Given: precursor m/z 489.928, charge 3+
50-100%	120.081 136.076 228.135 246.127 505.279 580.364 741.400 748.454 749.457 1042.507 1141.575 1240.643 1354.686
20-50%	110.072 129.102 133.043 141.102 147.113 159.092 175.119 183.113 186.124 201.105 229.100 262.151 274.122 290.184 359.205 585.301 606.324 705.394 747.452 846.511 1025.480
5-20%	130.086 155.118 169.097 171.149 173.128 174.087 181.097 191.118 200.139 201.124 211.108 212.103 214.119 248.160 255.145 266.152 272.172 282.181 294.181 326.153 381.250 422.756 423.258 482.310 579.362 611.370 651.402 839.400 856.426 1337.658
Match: INVVWDRPESPR
Reliability: 99%
Other candidates: none
Modifications: none
Formula: C65H102N20O19
Calculated mass: 1466.7630 Da
Cleavages seen: 10 of 11
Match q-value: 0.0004
Peaks accounted for:
159.092 immonium W
175.119 y1
200.139 a2
211.108 b2-NH3
228.135 b2
255.145 y2-NH3
272.172 y2
359.205 y3
585.301 y5
741.400 y6
839.400 y7-NH3
856.426 y7
1025.480 y8-NH3
1042.507 y8
1141.575 y9
1240.643 y10
1337.658 y11-NH3
1354.686 y11

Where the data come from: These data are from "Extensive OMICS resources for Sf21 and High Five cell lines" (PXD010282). Species listed for the study: Spodoptera frugiperda and Trichoplusia ni. Sample details: strain: Sf21; material: cells; extract: tryptic peptides, high pH reversed-phase prefractionated; method: MaxQuant Andromeda peak list, HCD FTMS. enzyme=trypsin. Fragment peaks have been charge-reduced to 1+ wherever their charge could be determined.